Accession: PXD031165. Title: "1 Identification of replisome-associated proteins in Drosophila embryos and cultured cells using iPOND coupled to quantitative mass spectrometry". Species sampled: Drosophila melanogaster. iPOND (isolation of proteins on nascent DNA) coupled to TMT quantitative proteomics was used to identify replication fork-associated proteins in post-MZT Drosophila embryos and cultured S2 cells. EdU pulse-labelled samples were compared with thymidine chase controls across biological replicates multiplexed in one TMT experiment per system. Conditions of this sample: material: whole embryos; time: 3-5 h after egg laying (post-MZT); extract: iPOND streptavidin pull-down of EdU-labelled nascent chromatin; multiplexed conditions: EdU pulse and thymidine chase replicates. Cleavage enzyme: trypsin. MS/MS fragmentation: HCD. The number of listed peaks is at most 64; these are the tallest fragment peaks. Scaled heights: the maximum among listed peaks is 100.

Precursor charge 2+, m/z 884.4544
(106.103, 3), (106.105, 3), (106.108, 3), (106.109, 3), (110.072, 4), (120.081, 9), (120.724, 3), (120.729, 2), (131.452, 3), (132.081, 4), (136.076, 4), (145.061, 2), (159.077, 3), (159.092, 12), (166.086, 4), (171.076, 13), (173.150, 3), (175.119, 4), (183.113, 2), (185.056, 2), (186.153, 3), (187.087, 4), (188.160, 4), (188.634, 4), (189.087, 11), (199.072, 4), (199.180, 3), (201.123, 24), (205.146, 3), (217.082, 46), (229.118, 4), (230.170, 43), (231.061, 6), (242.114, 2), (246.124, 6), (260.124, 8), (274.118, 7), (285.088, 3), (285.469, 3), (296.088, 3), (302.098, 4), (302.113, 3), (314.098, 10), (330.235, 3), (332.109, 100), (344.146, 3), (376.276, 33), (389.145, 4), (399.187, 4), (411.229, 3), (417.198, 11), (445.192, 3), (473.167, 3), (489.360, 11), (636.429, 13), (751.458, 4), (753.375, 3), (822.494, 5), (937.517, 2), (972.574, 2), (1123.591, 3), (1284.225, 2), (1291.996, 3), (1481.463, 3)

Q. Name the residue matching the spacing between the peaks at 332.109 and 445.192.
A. The residue matching the gap of 113.083 is leucine or isoleucine (L/I), residue mass 113.084.

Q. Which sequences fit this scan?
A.
- TDDIISWDADFLK(tmt): 99%

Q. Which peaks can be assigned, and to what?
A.
332.109	b_3
217.082	b_2
230.170	cleaved tag
376.276	y_1
201.123	internal IS
636.429	y_3
159.092	immonium W
189.087	a_2
417.198	a_4
489.360	y_2
314.098	b_3-H2O
120.081	immonium F
274.118	internal SW
231.061	internal DD
246.124	internal SW-CO
822.494	y_5
751.458	y_4
229.118	internal DI
199.072	b_2-H2O
302.098	internal DAD
389.145	internal SWD
302.113	internal WD
445.192	b_4
1123.591	y_7
344.146	internal DDI
937.517	y_6
183.113	internal IS-H2O

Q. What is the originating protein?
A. GEO01111p1 (SkpA, O77430), residues 81 to 93.

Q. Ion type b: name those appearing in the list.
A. b2, b3 and b4.

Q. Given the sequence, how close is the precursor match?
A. By calculation the m/z is 884.4538, which means an error of +0.7 ppm.

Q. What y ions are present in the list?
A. y1, y2, y3, y4, y5, y6 and y7.